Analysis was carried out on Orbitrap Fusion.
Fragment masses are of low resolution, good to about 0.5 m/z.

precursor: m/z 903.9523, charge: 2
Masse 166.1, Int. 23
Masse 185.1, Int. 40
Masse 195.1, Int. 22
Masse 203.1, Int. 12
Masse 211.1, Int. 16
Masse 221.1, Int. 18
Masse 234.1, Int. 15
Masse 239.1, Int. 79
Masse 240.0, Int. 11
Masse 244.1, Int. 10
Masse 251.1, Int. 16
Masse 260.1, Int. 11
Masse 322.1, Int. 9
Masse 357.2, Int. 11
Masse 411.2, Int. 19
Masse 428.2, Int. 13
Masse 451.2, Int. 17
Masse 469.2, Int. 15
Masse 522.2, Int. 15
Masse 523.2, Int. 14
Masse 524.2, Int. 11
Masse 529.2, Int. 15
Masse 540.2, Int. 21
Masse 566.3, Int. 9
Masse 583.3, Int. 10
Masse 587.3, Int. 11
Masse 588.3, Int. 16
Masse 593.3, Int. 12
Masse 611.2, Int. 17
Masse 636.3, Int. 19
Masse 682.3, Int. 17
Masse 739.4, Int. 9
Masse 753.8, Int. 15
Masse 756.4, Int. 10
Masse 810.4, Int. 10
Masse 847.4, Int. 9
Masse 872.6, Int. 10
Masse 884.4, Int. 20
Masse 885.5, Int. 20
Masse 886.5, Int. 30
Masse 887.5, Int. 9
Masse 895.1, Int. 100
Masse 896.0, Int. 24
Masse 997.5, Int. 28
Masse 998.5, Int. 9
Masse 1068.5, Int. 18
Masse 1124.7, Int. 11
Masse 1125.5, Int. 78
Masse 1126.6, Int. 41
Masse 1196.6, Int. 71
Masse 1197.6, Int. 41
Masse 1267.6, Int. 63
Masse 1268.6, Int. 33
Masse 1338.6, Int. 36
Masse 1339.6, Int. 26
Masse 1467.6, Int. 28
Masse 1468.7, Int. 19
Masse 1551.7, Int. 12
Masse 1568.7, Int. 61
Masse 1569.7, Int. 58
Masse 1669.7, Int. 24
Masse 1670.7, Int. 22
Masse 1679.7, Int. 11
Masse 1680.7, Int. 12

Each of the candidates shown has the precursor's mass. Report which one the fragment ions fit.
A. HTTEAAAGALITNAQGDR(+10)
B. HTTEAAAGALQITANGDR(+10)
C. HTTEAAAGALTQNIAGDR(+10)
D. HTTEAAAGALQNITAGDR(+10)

D, peptide HTTEAAAGALQNITAGDR(+10). Matching the b and y ions to the spectrum gives 19 for A, 21 for B, 20 for C and 23 for D.

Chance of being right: 99%
Ions assigned: y1 at 185.1, a2 at 211.1, b2-18 at 221.1, b2 at 239.1, b3-18 at 322.1, y3 at 357.2, y4-17 at 411.2, y4 at 428.2, b4-18 at 451.2, b4 at 469.2, b5-18 at 522.2, y5 at 529.2, b5 at 540.2, a6 or b12^2 at 583.3, b6-18 at 593.3, b6 at 611.2, b7 at 682.3, b8 or y7-17 at 739.4, y7 at 756.4, b9 at 810.4, y8 at 884.4, prec-18^2 at 895.1, y9 at 997.5, y9+i at 998.5, y10 at 1068.5, y11 at 1125.5, y11+i at 1126.6, y12 at 1196.6, y12+i at 1197.6, y13 at 1267.6, y13+i at 1268.6, y14 at 1338.6, y14+i at 1339.6, y15 at 1467.6, y15+i at 1468.7, y16-17 at 1551.7, y16 at 1568.7, y16+i at 1569.7, y17 at 1669.7, y17+i at 1670.7